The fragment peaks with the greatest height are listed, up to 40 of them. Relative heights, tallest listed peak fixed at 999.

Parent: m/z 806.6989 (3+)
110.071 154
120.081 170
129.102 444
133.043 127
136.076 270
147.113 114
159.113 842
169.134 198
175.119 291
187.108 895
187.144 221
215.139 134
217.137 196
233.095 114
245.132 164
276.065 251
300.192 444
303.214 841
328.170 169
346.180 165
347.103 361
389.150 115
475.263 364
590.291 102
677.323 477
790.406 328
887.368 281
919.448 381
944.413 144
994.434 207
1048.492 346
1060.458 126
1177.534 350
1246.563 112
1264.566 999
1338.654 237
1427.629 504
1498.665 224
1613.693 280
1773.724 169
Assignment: SVLMTLC(+57.02)DAYSEEELSDGDKR, 0.99
PTMs: carbamidomethylation on C7 | Intensity explained: 87% | Bonds covered: 17 of 20 | Stretches of unproven order: S1-V2, T5-L6, G18-D19
Marked peaks: 175.119 [y_1]; 303.214 [y_2]; 475.263 [y_4]; 590.291 [y_5]; 677.323 [y_6]; 790.406 [y_7]; 919.448 [y_8]; 1048.492 [y_9]; 1177.534 [y_10]; 1264.566 [y_11]; 1427.629 [y_12]; 1498.665 [y_13]; 1613.693 [y_14]; 1773.724 [y_15]; 887.368 [y_15^2+]; 994.434 [y_17^2+]; 187.108 [b_2]; 300.192 [b_3]; 1246.563 [y_11-H2O]; 159.113 [a_2]; 187.144 [internal-TL-CO]; 215.139 [internal-TL]; 217.137 [internal-LM-CO]; 233.095 [internal-MT]; 245.132 [internal-LM]; 276.065 [internal-C(+57.02)D]; 328.170 [internal-LMT-H2O]; 346.180 [internal-LMT]; 347.103 [internal-C(+57.02)DA]; 389.150 [internal-LC(+57.02)D]; 133.043 [C(cam) immonium]; 136.076 [Y immonium]

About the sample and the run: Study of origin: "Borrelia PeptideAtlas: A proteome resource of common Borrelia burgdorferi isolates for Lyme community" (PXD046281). Sample from Borreliella burgdorferi.